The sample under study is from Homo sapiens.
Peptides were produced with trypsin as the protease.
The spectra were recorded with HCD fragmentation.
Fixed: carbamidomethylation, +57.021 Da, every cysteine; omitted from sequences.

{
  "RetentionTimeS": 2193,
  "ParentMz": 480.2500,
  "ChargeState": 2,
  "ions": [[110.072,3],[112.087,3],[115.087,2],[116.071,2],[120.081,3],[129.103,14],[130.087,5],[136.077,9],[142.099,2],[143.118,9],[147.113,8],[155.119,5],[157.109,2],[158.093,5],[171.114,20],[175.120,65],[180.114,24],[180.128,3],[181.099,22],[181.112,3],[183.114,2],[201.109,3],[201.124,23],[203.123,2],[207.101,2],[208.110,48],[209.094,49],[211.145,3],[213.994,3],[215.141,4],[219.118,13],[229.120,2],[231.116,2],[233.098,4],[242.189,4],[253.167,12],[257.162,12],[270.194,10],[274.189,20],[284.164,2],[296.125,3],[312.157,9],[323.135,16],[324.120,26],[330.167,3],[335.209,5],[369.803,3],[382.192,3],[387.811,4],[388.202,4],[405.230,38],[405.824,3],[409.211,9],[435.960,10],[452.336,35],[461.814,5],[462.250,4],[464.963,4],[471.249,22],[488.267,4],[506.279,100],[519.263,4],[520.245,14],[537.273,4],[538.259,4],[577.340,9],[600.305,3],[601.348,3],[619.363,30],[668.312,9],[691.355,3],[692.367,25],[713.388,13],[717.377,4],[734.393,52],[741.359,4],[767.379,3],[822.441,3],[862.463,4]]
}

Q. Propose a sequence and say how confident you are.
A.
* QPDLTMVR (prob. 0.90)

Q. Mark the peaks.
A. 112.087 is immonium R-NH3, 157.109 is y1-H2O+, 158.093 is y1-NH3+, 175.120 is y1+, 201.124 is internal DL-CO, 203.123 is internal MV-CO, 208.110 is b2-H2O+, 209.094 is b2-NH3+, 215.141 is internal LT, 229.120 is internal DL, 231.116 is internal MV, 233.098 is internal TM, 257.162 is y2-NH3+, 274.189 is y2+, 312.157 is internal DLT-H2O, 323.135 is b3-H2O+, 324.120 is b3-NH3+, 330.167 is internal DLT, 388.202 is y3-NH3+, 405.230 is y3+, 471.249 is precursor-H2O++, 488.267 is y4-H2O+, 506.279 is y4+, 537.273 is b5-H2O+, 538.259 is b5-NH3+, 601.348 is y5-H2O+, 619.363 is y5+, 668.312 is b6-H2O+, 734.393 is y6+, 767.379 is b7-H2O+

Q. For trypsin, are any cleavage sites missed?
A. Missed sites: 0.

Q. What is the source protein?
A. Gigaxonin (GAN, Q9H2C0), residues 404 to 411.

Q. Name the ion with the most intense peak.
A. m/z 506.279 is identified as y4+, representing the last 4 residues (TMVR), charge 1+.